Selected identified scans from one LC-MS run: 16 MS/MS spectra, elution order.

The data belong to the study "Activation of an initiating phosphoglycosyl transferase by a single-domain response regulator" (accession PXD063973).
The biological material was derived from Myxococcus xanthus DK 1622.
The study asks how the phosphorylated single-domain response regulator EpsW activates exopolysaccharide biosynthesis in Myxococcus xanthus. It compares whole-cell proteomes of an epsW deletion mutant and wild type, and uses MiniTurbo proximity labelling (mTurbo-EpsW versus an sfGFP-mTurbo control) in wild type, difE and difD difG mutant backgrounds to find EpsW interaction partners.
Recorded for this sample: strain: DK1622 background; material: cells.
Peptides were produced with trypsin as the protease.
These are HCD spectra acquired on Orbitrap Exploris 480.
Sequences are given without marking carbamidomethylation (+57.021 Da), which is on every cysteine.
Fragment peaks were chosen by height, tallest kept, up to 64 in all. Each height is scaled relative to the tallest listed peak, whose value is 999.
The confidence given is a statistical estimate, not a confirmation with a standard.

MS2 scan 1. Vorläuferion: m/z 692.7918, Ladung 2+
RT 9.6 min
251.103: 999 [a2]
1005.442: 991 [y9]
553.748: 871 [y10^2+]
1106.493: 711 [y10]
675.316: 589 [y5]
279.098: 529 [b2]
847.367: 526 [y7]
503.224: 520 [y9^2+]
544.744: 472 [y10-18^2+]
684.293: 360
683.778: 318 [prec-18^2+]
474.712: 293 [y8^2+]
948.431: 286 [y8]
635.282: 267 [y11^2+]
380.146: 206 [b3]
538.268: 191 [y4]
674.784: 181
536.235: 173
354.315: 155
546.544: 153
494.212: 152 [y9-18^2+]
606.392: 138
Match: DYTGTGDHYEAR, probability 0.99
Precursor mass error: -0.1 ppm
Matched intensity: 87%
Neutral mass: 1383.569 Da

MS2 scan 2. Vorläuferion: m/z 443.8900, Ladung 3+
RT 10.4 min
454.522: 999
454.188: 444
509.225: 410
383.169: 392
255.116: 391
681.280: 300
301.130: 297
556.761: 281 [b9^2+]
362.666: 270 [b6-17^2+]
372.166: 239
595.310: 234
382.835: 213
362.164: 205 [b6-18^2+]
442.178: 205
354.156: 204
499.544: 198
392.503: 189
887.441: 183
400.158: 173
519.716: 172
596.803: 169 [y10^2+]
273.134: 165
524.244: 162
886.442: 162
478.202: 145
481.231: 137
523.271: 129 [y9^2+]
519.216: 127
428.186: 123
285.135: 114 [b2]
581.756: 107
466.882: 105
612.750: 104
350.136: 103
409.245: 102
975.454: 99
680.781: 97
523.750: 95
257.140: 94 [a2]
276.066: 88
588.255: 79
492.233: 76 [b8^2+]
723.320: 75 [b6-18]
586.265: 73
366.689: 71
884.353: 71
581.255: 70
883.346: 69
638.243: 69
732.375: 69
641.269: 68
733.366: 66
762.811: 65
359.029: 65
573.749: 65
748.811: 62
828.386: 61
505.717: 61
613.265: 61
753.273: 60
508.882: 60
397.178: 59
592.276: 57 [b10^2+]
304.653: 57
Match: HFGQDRELEAK, probability 0.90
Precursor mass error: +0.6 ppm
Matched intensity: 15%
Neutral mass: 1328.648 Da

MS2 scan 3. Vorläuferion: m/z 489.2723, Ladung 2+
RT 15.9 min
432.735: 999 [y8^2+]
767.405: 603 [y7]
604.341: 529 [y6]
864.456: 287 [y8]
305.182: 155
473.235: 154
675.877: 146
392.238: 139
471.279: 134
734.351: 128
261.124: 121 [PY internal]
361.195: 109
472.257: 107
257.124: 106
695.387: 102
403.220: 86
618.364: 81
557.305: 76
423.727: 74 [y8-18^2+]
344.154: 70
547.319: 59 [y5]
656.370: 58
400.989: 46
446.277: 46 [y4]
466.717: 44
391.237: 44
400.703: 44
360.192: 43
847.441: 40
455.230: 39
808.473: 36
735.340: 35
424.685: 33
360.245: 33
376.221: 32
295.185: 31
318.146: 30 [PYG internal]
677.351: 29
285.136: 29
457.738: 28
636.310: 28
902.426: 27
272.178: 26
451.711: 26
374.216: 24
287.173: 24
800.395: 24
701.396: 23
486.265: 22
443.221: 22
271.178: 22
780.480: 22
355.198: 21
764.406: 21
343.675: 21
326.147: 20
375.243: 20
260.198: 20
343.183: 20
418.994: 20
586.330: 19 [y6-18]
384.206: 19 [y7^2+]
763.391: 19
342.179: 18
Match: IPYGTAVTR, probability 0.98
Precursor mass error: -4.2 ppm
Matched intensity: 51%
Neutral mass: 976.530 Da
Probably co-isolated: IDGRPVGIVANQPK (3+), giving 486.265 is y4 | 557.305 is y5 | 656.370 is y6 | 695.387 is b7 | 808.473 is b8

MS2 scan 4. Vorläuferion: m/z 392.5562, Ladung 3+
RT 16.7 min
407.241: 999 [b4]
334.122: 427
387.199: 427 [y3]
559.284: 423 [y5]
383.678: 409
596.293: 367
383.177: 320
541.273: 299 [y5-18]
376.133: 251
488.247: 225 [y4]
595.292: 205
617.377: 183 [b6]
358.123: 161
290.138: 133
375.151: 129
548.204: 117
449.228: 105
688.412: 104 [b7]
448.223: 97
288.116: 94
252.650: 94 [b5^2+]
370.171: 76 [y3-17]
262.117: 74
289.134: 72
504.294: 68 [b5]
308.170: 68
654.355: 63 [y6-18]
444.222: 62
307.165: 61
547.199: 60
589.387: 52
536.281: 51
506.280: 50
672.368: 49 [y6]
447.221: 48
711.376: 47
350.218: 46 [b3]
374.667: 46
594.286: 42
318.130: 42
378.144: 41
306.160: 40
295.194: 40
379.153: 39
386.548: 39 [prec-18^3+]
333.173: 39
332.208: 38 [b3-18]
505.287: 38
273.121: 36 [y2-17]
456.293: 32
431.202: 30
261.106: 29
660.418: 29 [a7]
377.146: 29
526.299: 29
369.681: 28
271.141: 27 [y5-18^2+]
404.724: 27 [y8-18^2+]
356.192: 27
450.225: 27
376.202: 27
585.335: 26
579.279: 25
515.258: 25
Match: HVIGPIATPDR, probability 0.99
Precursor mass error: +0.8 ppm
Matched intensity: 44%
Neutral mass: 1174.647 Da

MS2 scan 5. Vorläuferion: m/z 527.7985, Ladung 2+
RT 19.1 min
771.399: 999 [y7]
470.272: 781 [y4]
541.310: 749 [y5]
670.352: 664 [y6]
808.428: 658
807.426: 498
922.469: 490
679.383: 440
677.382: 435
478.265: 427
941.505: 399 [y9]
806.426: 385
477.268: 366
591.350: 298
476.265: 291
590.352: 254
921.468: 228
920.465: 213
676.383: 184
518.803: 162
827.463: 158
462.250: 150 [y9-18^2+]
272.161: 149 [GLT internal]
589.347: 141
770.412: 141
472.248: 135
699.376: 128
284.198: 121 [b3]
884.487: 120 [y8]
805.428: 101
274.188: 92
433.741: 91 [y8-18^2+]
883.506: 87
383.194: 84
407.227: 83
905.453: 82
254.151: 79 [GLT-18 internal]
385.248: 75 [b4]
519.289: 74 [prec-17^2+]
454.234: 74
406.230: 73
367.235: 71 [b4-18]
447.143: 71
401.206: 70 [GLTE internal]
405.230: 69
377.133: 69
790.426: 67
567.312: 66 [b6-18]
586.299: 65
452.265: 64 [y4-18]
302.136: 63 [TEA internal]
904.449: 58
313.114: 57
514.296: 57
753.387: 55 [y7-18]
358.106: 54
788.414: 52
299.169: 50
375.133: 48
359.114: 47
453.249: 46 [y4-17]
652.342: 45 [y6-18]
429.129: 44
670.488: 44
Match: LGLTEAPTPR, probability 0.99
Precursor mass error: +0.6 ppm
Matched intensity: 39%
Neutral mass: 1053.582 Da

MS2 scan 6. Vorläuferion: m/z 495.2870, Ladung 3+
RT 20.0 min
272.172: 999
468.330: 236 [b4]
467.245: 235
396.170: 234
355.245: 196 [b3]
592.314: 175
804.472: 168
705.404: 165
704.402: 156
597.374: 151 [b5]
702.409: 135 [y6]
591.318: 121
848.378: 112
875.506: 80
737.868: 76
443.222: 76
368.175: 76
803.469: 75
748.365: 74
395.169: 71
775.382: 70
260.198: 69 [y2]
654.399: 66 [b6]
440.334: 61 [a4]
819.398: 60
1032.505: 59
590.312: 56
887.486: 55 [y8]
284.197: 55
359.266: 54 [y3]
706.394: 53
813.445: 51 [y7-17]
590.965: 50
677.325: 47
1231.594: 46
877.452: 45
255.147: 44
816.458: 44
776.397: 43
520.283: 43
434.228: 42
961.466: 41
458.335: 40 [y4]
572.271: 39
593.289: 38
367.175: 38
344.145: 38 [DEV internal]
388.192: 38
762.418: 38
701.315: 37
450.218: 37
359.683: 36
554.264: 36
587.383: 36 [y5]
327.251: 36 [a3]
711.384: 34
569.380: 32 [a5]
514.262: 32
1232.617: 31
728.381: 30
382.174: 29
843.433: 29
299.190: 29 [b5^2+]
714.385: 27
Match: RVVIEGQDEVVLK, probability 0.99
Precursor mass error: -1.0 ppm
Matched intensity: 23%
Neutral mass: 1482.839 Da

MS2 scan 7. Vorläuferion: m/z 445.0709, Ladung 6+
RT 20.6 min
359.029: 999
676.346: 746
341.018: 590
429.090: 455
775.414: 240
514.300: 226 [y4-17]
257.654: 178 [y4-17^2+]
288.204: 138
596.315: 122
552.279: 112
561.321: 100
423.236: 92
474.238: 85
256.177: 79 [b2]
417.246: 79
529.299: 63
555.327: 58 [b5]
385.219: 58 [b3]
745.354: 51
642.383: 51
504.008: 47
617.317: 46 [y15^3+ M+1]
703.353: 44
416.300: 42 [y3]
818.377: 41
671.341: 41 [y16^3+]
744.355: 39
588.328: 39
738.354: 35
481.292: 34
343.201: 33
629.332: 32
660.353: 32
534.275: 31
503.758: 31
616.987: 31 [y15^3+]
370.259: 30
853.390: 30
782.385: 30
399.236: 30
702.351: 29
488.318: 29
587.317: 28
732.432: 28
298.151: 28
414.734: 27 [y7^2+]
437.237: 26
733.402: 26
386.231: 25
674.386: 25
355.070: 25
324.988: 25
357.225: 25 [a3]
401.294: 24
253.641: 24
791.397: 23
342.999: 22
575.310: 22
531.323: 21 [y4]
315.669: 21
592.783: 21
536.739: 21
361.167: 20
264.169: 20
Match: VRELGVYCEIHRPDLPAEDIRK, probability 0.90
Precursor mass error: +0.4 ppm
Matched intensity: 14%
Neutral mass: 2664.382 Da

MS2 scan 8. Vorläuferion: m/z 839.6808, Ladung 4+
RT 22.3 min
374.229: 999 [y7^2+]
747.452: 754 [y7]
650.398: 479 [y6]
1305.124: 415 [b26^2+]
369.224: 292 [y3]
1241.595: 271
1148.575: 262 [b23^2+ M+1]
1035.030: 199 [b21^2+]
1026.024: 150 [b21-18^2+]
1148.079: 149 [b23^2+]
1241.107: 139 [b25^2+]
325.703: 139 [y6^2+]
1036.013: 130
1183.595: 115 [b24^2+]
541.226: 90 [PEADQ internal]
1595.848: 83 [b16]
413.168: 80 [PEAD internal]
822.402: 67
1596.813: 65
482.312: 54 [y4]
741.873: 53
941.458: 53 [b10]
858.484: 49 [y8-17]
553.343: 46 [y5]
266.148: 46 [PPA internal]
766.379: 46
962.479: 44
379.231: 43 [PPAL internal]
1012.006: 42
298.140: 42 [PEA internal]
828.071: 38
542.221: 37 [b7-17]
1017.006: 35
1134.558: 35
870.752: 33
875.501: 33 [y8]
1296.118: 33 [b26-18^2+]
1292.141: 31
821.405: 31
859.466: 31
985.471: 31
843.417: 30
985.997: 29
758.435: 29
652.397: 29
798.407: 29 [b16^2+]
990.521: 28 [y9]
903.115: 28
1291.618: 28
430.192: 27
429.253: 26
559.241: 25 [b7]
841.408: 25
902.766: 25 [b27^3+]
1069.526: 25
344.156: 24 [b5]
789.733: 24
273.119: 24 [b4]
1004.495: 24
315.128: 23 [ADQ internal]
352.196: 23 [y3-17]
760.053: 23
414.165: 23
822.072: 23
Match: GGASANTPERPPPILHPSTSTPEADQPPALPPR, probability 0.90
Precursor mass error: -0.5 ppm
Matched intensity: 78%
Neutral mass: 3354.694 Da

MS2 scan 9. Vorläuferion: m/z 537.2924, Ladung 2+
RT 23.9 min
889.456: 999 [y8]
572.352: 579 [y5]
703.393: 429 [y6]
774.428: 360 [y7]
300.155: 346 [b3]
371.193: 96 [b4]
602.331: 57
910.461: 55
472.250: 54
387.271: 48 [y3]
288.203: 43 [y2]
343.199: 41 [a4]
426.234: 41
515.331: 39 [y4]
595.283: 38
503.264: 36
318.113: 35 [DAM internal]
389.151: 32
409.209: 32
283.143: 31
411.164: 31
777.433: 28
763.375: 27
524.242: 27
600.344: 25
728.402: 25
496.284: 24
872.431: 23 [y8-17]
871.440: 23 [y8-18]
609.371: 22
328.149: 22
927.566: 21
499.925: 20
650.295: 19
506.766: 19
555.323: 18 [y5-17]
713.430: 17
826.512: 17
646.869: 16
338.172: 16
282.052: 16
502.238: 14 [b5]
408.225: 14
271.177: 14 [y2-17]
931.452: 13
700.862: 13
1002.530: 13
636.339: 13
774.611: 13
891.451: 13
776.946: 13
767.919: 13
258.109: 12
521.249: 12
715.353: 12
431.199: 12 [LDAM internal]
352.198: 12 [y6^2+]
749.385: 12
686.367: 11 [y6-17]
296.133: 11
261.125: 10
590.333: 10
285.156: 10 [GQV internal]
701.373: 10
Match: ALDAMGQVLR, probability 0.99
Precursor mass error: +0.3 ppm
Matched intensity: 76%
Neutral mass: 1072.570 Da
Probably co-isolated: SHADLAPYIDHTLLKPEAR (4+), giving 296.133 is b3 | 411.164 is b4 | 472.250 is y4 | 595.283 is b6 | 600.344 is y5 | 713.430 is y6 | 826.512 is y7 | 927.566 is y8

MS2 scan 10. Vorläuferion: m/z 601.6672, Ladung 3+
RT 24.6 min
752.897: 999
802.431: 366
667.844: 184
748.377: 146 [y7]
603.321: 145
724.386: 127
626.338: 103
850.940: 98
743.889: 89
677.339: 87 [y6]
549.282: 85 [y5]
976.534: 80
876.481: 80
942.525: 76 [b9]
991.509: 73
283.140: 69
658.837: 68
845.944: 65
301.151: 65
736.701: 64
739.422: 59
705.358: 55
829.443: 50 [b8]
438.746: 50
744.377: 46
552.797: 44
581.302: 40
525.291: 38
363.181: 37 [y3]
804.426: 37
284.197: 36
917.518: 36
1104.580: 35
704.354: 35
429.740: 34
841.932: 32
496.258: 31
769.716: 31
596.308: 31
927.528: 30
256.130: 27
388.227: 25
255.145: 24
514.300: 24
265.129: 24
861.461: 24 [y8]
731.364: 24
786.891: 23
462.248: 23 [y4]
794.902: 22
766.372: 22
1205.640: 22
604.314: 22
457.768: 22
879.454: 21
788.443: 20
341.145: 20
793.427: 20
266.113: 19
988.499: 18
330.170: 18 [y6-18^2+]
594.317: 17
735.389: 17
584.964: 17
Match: LKQLGSSDLIAQSVGMR, probability 0.90
Precursor mass error: +4.3 ppm
Matched intensity: 12%
Neutral mass: 1801.980 Da
Probably co-isolated: NSVGLETLDHLTHNVR (3+), giving 301.151 is b3 | 388.227 is y3 | 525.291 is y4 | 626.338 is y5 | 739.422 is y6 | 876.481 is y7 | 991.509 is y8 | 1205.640 is y10

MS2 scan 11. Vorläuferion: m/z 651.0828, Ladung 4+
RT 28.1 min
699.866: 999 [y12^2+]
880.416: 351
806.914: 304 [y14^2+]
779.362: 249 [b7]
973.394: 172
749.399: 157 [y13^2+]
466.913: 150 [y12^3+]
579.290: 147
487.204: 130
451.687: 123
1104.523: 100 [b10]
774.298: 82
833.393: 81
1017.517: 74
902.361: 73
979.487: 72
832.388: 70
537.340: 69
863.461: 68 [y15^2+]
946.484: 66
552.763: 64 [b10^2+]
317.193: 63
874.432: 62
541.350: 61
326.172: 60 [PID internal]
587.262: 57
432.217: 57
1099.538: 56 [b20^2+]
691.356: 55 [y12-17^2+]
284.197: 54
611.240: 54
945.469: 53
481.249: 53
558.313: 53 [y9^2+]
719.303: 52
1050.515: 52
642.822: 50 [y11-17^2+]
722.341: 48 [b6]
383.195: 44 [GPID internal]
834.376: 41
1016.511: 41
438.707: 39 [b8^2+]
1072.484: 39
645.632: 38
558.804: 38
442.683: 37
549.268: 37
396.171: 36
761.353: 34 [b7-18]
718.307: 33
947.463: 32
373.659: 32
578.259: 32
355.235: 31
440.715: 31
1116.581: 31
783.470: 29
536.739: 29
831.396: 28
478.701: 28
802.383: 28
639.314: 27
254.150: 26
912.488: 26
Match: TEKDTFGPIDVPADRLWGAQTQR, probability 0.90
Precursor mass error: +1.5 ppm
Matched intensity: 47%
Neutral mass: 2600.302 Da
Probably co-isolated: TGHEDAYQAVTEAFDAAR (3+), giving 317.193 is y3 | 432.217 is y4 | 579.290 is y5 | 611.240 is b6 | 880.416 is y8 | 902.361 is b8 | 979.487 is y9 | 1050.515 is y10

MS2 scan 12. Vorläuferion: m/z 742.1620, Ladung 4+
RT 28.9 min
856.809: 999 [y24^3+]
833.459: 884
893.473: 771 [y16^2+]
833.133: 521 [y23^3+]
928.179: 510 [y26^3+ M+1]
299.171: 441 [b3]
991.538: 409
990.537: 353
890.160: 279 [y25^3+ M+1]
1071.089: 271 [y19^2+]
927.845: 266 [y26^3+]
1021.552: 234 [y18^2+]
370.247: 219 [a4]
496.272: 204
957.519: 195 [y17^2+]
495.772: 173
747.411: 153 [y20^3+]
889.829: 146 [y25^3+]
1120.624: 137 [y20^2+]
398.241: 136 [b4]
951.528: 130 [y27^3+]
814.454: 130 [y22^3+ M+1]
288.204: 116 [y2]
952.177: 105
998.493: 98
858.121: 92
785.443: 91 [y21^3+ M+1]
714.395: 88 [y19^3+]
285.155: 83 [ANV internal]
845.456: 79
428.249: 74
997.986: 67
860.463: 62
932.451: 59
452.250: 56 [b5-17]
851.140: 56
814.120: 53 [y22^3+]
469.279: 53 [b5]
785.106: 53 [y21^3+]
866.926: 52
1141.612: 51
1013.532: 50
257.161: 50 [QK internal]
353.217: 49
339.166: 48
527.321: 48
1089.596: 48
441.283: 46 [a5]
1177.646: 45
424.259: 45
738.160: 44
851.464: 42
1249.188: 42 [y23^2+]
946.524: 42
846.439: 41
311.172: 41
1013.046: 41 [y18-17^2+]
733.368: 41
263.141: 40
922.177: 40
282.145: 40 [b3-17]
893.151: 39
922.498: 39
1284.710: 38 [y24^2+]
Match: LANVAGSLVVQKPGTATVSRDELLEELR, probability 0.90
Precursor mass error: -1.9 ppm
Matched intensity: 64%
Neutral mass: 2964.619 Da

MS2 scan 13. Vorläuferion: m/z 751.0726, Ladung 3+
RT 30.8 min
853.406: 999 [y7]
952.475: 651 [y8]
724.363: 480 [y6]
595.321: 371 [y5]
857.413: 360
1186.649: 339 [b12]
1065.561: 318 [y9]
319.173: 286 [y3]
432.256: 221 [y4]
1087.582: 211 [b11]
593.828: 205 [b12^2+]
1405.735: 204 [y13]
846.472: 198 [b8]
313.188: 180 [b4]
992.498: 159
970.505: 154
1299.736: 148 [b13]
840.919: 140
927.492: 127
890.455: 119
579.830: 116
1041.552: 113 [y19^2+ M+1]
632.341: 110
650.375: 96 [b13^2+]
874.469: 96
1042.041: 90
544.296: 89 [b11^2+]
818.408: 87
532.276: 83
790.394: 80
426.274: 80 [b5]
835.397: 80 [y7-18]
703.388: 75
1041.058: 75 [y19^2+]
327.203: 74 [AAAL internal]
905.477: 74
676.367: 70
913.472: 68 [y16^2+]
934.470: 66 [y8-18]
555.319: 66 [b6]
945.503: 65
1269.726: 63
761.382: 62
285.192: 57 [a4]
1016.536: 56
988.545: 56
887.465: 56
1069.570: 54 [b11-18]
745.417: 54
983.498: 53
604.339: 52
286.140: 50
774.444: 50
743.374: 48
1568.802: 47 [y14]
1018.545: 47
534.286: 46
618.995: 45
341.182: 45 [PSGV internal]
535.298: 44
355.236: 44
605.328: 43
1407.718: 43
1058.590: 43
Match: VAAALEKYPSGVLVEEYISGR, probability 0.99
Precursor mass error: +2.8 ppm
Matched intensity: 66%
Neutral mass: 2250.196 Da

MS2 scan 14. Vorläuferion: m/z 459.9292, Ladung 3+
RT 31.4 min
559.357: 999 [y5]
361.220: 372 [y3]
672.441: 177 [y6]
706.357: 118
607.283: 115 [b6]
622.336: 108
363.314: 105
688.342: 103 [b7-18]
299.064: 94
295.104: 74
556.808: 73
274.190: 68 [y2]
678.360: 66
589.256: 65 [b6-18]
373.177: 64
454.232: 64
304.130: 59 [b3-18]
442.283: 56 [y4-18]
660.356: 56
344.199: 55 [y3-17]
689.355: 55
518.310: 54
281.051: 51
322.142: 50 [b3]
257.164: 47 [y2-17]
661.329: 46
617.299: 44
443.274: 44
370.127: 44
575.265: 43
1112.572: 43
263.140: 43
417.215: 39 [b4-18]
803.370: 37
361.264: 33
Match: YASIGDVIVVSVR, probability 0.99
Precursor mass error: -0.4 ppm
Matched intensity: 62%
Neutral mass: 1376.766 Da

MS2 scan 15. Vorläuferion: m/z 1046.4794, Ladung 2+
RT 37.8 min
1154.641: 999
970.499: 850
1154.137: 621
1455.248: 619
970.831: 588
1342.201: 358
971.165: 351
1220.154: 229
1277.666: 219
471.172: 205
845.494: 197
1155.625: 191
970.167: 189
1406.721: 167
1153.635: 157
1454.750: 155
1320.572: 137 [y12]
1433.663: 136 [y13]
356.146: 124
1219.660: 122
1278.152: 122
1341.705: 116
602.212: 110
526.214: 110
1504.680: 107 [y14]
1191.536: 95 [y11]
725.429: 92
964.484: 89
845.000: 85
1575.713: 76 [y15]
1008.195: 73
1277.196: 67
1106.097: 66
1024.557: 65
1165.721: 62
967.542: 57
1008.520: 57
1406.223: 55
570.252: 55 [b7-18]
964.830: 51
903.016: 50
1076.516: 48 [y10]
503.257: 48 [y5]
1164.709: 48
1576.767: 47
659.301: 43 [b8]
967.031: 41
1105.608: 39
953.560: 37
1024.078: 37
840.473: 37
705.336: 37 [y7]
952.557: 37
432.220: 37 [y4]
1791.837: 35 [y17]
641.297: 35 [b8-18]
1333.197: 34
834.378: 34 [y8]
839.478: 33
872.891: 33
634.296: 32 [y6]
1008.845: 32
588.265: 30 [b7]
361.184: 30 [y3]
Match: SAAASEAALEDLEEAMAAADR, probability 0.90
Precursor mass error: +0.8 ppm
Matched intensity: 11%
Neutral mass: 2090.944 Da
Probably co-isolated: ILPEEDMPYLEDGRPVDIVLNPLGVPSR (3+), giving 725.429 is y7 | 839.478 is y8 | 952.557 is y9 | 1164.709 is y11

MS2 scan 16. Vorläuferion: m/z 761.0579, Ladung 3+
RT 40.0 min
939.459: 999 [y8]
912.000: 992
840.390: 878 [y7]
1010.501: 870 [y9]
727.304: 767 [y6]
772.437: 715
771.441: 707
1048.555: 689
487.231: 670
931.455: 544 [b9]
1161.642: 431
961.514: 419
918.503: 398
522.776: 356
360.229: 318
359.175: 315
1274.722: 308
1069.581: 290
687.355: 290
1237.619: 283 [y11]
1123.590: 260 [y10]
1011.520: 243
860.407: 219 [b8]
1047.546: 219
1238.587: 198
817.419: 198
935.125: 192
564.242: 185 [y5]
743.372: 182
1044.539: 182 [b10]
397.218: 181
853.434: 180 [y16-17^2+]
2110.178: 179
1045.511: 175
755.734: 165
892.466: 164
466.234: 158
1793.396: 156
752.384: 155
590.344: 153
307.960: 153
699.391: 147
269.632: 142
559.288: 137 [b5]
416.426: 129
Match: LNPAYTEAALNLAVIYNDMGK, probability 0.99
Precursor mass error: +2.6 ppm
Matched intensity: 35%
Neutral mass: 2280.152 Da